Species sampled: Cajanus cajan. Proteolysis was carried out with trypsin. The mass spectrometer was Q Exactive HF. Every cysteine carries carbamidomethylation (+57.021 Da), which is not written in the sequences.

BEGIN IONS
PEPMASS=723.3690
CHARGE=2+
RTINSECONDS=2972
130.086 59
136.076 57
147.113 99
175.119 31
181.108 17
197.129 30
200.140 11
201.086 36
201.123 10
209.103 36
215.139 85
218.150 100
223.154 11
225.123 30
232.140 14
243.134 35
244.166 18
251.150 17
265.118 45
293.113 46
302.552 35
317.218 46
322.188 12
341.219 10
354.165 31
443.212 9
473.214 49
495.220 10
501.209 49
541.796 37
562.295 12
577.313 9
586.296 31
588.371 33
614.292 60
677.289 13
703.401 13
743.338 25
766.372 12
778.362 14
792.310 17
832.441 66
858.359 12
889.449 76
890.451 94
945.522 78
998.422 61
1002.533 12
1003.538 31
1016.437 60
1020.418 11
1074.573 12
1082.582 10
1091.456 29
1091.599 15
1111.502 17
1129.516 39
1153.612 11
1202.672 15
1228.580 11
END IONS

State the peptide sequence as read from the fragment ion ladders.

At charge 2+, a precursor m/z of 723.3690 gives a neutral mass of 1444.723 Da.

y ions read from the C-terminal end; the starting point is water plus a proton (19.018):
y1 147.113: +128.095 = K
y2 218.150: +71.037 = A
y3 317.218: +99.068 = V
y 588.371: +271.153 = an unread stretch
y 703.401: +115.030 = D
y 832.441: +129.040 = E
y 945.522: +113.081 = L/I
y 1082.582: +137.060 = H
y 1153.612: +71.030 = A
Last y ion to whole peptide (MH+): 292.12 = a mass that would fit E + Y

Take a proton (1.007) as the start and read the b series from the N-terminus:
b2 293.113: +292.106 = a mass that would fit E + Y
b4 501.209: +208.096 = a mass that would fit A + H
b5 614.292: +113.083 = L/I
b6 743.338: +129.046 = E
b7 858.359: +115.021 = D
b9 1016.437: +158.078 = a mass that would fit A + S, or G + T
b10 1129.516: +113.079 = L/I
b11 1228.580: +99.064 = V
Step from the last b ion to MH+ less water: 199.14 = a mass that would fit A + K

What the steps support is [292.106]AHLED[158.078]LVAK; they leave the rest open. Mass does not tell L from I, so L stands for either.

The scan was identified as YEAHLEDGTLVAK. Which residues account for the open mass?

292.106 = YE (calculated 292.106)
158.078 = GT (calculated 158.069)
The whole peptide comes to 1444.720 Da, against 1444.723 measured.

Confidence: very high, 99%
Fragment ions:
y1 147.113
y2 218.150
y3 317.218
y6 588.371
y7 703.401
y8 832.441
y9 945.522
y10 1082.582
y10 2+ 541.796
y11 1153.612
y11 2+ 577.313
b2 293.113
b4 501.209
b5 614.292
b6 743.338
b7 858.359
b9 1016.437
b10 1129.516
b11 1228.580
y1-NH3 130.086
y2-H2O 200.140
y2-NH3 201.123
b9-H2O 998.422
b10-H2O 1111.502
a2 265.118
a4 473.214
a5 586.296
int(AH-CO) 181.108
int(TL-H2O) 197.129
int(EA) 201.086
int(AH) 209.103
int(TL) 215.139
int(HL-CO) 223.154
int(LE-H2O) 225.123
int(LE) 243.134
int(HL) 251.150
int(AHL) 322.188
int(HLED) 495.220
imm(Y) 136.076